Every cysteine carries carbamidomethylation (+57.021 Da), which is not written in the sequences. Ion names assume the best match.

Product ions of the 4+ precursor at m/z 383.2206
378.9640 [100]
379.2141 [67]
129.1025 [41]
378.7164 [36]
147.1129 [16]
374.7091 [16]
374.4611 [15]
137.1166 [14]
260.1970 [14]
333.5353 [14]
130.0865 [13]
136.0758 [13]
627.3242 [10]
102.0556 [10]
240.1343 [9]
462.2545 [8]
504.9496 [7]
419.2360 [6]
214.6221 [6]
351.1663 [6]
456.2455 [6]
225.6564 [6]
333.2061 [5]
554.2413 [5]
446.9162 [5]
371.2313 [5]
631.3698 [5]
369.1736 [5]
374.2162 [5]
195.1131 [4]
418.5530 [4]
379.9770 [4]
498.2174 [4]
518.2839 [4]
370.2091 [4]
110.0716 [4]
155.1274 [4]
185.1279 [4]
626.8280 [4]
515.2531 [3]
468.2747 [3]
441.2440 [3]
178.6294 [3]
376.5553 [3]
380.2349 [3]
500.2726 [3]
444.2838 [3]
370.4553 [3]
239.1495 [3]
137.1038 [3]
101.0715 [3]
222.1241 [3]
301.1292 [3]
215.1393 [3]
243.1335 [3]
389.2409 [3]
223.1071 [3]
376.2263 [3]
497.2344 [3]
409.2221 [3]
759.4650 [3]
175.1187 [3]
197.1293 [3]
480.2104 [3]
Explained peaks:
  147.1129 y1 +K
  260.1970 y2 +L
  389.2409 y3 +E
  518.2839 y4 +E
  631.3698 y5 +L
  759.4650 y6 +K
  380.2349 y6^2
  444.2838 y7^2 +K
  515.2531 b4
  129.1025 y1-H2O
  130.0865 y1-NH3
  371.2313 y3-H2O
  500.2726 y4-H2O
  239.1495 b2-H2O
  240.1343 b2-NH3
  369.1736 b3-NH3
  497.2344 b4-H2O
  498.2174 b4-NH3
  441.2440 b7-H2O^2
  626.8280 b10-H2O^2
  627.3242 b10-NH3^2
  101.0715 a1
  378.7164 p-H2O^4
  378.9640 p-NH3^4
  215.1393 internal LE-CO
  243.1335 internal LE
  102.0556 immonium E
  379.2141 p-NH3^4 isotope
Likeliest peptide: QKEEQKKLEELK
Estimated confidence: confident
Mods: none | Elemental formula: C66H116N18O23 | Calculated mass: 1528.8461 Da | Backbone bonds with an ion: 8 of 11

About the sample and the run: The material is from Homo sapiens. Digest: trypsin. Fragmentation method: HCD.